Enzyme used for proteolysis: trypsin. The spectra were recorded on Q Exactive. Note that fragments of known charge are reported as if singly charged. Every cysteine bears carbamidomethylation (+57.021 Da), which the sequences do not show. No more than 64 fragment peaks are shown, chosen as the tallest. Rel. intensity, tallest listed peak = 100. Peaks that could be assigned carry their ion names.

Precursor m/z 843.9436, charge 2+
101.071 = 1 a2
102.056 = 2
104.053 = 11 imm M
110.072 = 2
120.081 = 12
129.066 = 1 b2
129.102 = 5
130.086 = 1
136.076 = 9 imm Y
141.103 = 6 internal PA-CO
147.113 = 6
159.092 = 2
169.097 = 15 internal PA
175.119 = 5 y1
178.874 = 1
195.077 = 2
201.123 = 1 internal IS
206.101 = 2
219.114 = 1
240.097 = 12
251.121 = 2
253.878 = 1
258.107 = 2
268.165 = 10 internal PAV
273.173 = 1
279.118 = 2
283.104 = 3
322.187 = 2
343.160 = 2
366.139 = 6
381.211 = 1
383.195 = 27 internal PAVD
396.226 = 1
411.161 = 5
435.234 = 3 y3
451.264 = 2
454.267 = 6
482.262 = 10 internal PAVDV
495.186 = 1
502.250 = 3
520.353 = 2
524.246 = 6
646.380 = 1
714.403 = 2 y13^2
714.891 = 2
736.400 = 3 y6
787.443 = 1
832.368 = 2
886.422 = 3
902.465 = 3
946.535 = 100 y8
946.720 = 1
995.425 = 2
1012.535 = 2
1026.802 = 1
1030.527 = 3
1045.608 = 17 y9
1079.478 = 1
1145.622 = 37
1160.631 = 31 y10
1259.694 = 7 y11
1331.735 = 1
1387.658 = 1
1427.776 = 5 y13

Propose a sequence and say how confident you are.
AGMPAVDVPISTLPYR
Reliability: 0.99
Not ruled out: -

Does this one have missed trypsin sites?
No missed sites.

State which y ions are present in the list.
y1, y3, y6, y8, y9, y10, y11 and y13.